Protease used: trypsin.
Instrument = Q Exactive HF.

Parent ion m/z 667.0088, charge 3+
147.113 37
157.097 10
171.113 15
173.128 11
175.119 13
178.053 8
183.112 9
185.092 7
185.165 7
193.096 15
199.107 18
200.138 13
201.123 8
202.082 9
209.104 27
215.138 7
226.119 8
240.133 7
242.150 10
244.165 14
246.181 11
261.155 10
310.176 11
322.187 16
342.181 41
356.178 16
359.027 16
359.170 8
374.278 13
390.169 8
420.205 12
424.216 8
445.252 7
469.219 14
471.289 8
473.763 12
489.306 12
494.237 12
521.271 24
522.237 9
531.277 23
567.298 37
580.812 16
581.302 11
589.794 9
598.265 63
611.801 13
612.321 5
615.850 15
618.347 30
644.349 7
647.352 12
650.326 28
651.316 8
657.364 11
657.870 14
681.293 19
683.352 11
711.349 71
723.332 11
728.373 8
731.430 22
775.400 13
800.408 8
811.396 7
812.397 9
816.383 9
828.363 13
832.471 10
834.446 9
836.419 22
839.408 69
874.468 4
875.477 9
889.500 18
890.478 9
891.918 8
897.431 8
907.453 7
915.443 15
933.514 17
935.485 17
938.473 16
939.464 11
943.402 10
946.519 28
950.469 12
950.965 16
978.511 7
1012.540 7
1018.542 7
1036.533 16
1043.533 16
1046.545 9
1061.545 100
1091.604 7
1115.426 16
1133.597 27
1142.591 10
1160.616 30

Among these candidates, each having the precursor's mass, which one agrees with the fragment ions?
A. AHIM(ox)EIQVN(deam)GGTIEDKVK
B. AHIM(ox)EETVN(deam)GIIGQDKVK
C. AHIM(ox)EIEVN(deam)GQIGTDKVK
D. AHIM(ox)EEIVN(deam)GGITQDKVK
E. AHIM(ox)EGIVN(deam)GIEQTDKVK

A. Counting the matched b and y ions gives 24 for A, 10 for B, 12 for C, 10 for D and 9 for E.

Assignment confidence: 0.99
Labelled peaks:
mz,ion
147.113,y1
246.181,y2
374.278,y3
489.306,y4
618.347,y5
731.430,y6
832.471,y7
889.500,y8
445.252,y8++
946.519,y9
473.763,y9++
1061.545,y10
531.277,y10++
1160.616,y11
580.812,y11++
209.104,b2
322.187,b3
469.219,b4
598.265,b5
711.349,b6
356.178,b6++
839.408,b7
420.205,b7++
938.473,b8
471.289,y4-H2O
1043.533,y10-H2O
647.352,b6-CH4SO
683.352,a6
215.138,internal TI
242.150,internal IQ
390.169,internal IM(ox)E